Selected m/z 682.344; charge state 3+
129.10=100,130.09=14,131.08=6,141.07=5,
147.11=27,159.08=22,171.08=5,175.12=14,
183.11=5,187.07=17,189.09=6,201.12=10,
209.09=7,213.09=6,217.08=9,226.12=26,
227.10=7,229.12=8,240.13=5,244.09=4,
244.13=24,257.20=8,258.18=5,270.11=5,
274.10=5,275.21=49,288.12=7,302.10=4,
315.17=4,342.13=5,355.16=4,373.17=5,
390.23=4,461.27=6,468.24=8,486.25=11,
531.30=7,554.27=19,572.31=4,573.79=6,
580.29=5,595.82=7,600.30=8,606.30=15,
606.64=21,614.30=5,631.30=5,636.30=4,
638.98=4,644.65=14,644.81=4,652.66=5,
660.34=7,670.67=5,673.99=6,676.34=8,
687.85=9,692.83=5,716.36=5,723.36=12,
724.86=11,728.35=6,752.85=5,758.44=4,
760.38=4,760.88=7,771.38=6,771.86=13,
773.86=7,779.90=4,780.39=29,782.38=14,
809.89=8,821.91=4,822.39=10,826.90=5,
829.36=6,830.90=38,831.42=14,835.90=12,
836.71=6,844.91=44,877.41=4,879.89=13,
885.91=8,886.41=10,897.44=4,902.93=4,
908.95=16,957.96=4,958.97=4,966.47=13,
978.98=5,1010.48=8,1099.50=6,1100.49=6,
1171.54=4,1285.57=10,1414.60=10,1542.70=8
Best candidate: LDKENAIDRAEQ[Deamidated]AEADKK, low; LDKENALDRAEQ[Deamidated]AEADKK, low
Observed mass: 2044.010 Da
Peak labels (top candidate):
129.10 → y1-H2O+
130.09 → y1-NH3+
147.11 → y1+
201.12 → a2+
229.12 → b2+
257.20 → y2-H2O+
258.18 → y2-NH3+
275.21 → y2+
315.17 → internal-ADK
355.16 → internal-DKE-H2O
373.17 → internal-DKE
390.23 → y3+
461.27 → y4+
468.24 → b4-H2O+
486.25 → b4+
572.31 → y5-H2O+
573.79 → y10++
600.30 → b5+
606.30 → y16+++
606.64 → y16+++ 13C
631.30 → y11++
644.65 → y17+++
676.34 → precursor-H2O+++
687.85 → y12++
692.83 → b12++
723.36 → y13++
728.35 → b13++
771.38 → y14-H2O++
780.39 → y14++
835.90 → y15-H2O++
844.91 → y15++
885.91 → b16++
886.41 → b16++ 13C
908.95 → y16++
966.47 → y17++

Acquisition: The specimen is from Homo sapiens. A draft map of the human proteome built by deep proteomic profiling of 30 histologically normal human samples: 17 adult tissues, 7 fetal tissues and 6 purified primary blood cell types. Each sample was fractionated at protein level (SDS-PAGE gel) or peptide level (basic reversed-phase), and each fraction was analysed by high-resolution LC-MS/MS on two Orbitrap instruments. The sample: clinical group: histologically normal; time: fetal; material: heart; extract: basic reversed-phase peptide fractionation; method: basic reversed-phase fractionation, LTQ Orbitrap Elite; fraction: 17. The sample was digested using trypsin. Fragmentation mode: HCD.